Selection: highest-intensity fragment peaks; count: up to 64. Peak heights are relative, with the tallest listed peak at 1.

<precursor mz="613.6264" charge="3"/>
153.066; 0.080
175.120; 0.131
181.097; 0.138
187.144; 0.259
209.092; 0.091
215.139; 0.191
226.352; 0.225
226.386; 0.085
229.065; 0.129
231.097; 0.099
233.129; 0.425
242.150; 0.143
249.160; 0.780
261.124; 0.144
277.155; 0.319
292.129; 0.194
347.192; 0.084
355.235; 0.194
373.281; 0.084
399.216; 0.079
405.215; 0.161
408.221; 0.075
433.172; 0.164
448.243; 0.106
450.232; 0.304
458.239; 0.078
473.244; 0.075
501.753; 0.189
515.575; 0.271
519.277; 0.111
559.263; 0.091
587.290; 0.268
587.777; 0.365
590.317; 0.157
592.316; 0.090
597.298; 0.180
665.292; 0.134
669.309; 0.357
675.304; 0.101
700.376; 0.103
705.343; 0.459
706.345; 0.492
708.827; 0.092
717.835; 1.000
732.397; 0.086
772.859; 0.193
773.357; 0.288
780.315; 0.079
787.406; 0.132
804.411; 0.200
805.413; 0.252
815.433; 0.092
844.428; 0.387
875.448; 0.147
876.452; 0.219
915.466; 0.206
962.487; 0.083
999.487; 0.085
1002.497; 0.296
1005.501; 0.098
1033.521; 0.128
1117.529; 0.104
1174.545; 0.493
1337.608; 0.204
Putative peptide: LYQPYGDSAGSLHSTSR 99%
PTMs: none
Chemical formula: C79H119N23O28
Matched intensity: 57%
Cleavages seen: 13 of 16
Protein's organism: Homo sapiens
Identified fragments: 175.120: y1, 233.129: int. PY-CO, 249.160: a2, 261.124: int. PY, 277.155: b2, 292.129: int. YQ, 405.215: b3, 433.172: int. PYGD, 450.232: y4, 458.239: y9++, 501.753: y10++, 559.263: y11++, 587.290: y5, 587.777: y12++, 669.309: y13++, 700.376: y6, 708.827: y14-H2O++, 717.835: y14++, 772.859: y15-H2O++, 773.357: y15-NH3++, 787.406: y7, 844.428: y8, 915.466: y9, 1002.497: y10, 1117.529: y11, 1174.545: y12, 1337.608: y13
Probable co-eluting peptide: TLKGETTTEAVDAATAEK (3+), giving 215.139: b2, 347.192: y3, 448.243: y4, 519.277: y5, 590.317: y6, 705.343: y7, 804.411: y8, 875.448: y9

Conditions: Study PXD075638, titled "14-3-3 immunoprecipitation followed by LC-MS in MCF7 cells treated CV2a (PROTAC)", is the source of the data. Origin (species): Homo sapiens. The sample: strain: MCF7; material: cells; extract: pan-14-3-3 immunoprecipitation. The proteins had been digested by trypsin. The mass spectrometer used was Orbitrap Exploris 480, with HCD as the fragmentation method.